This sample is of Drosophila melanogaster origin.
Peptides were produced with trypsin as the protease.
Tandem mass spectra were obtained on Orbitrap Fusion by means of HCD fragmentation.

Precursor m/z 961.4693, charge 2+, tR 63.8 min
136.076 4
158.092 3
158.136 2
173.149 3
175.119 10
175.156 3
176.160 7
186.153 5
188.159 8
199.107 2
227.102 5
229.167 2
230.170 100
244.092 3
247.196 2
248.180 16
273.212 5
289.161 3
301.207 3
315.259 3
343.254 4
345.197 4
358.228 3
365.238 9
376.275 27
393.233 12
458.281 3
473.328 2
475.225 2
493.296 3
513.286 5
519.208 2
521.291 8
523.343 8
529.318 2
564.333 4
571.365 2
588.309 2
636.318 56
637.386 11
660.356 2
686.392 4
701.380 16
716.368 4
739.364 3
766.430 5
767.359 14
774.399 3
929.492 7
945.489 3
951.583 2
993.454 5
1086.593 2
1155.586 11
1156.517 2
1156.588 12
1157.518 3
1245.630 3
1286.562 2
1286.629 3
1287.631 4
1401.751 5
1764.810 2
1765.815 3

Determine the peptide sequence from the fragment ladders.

Neutral precursor mass: 1920.924 Da, from m/z 961.4693 at charge 2+.

Reading from the C-terminal end, the y series starts at water plus a proton (19.018):
y1 376.275: +357.257 = K(+229.16)
y2 523.343: +147.068 = F
y3 637.386: +114.043 = N
y4 766.430: +129.044 = E
y5 929.492: +163.062 = Y
y7 1155.586: +226.094 = maybe E + P; order not shown
y8 1286.629: +131.043 = M
Spacing between the final y ion and MH+: 635.30 = a gap of unknown composition

With a proton (1.007) as the starting point, the b ladder from the N-terminus reads:
b1 393.233: +392.226 = Y with the terminal +229.16
b2 521.291: +128.058 = Q
b3 636.318: +115.027 = D
b4 767.359: +131.041 = M
b6 993.454: +226.095 = maybe E + P; order not shown
b7 1156.517: +163.063 = Y

Combined: (+229.16)-YQDM[gap 226.095]YENFK(+229.16). These steps give only the mass of each gap.

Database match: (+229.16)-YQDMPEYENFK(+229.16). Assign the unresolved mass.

226.095 Da is PE, whose residues add up to 226.095.
The peptide's calculated mass is 1920.933 Da.

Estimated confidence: high, 90%
Peak assignments: 376.275 is y(1) | 523.343 is y(2) | 637.386 is y(3) | 766.430 is y(4) | 929.492 is y(5) | 1155.586 is y(7) | 1286.629 is y(8) | 393.233 is b(1) | 521.291 is b(2) | 636.318 is b(3) | 767.359 is b(4) | 993.454 is b(6) | 1156.517 is b(7) | 365.238 is a(1) | 493.296 is a(2) | 739.364 is a(4) | 519.208 is internal PEYE | 136.076 is immonium Y | 230.170 is intact tag | 1156.588 is y(7) isotope | 1157.518 is b(7) isotope | 1287.631 is y(8) isotope